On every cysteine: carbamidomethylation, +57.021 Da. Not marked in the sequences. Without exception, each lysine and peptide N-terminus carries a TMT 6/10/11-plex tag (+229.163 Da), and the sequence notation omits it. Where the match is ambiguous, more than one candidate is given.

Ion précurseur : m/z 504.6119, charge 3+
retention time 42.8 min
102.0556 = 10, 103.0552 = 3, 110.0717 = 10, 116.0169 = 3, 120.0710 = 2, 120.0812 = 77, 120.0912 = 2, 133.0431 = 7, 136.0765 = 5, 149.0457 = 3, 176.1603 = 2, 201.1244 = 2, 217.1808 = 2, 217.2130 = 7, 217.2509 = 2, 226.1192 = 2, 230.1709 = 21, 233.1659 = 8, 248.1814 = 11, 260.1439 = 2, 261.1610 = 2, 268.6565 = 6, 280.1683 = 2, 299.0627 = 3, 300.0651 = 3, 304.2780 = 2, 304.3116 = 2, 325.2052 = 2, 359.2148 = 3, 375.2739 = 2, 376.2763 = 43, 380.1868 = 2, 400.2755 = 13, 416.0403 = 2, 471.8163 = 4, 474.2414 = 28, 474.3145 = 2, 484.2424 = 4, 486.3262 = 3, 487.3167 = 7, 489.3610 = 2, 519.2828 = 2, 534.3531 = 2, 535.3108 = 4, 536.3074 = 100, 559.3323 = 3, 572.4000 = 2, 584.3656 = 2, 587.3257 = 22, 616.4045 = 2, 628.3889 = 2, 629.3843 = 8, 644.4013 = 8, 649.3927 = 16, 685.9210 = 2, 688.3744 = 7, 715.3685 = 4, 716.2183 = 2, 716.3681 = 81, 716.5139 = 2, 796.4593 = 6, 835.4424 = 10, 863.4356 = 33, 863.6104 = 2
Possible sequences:
1. EDIEFICK [99%]
Theoretical neutral mass: 1510.8107 Da; Mass error: +2.1 ppm; Explained intensity: 76%; Backbone bonds with an ion: 7 of 7; Protein's organism: Rattus norvegicus; Observed mass: 1510.814 Da
What each peak is:
ion	m/z
imm. E	102.0556
imm. F	120.0812
imm. C(cam)	133.0431
intact tag	230.1709
int FI-CO	233.1659
y2-NH3++	260.1439
int FI	261.1610
y2++	268.6565
b1+	359.2148
y1+	376.2763
b2+	474.2414
y2-NH3+	519.2828
y2+	536.3074
a3+	559.3323
b3+	587.3257
y3+	649.3927
a4+	688.3744
b4+	716.3681
y4+	796.4593
a5+	835.4424
b5+	863.4356

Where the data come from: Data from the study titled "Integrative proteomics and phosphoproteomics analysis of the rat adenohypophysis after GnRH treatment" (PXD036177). Species of origin: Rattus norvegicus. Recorded for this sample: material: adenohypophysis; multiplexed conditions: negative control and GnRH (gonadorelin) treated. Protein digestion was performed with trypsin. How were the spectra acquired? On Q Exactive HF, using HCD.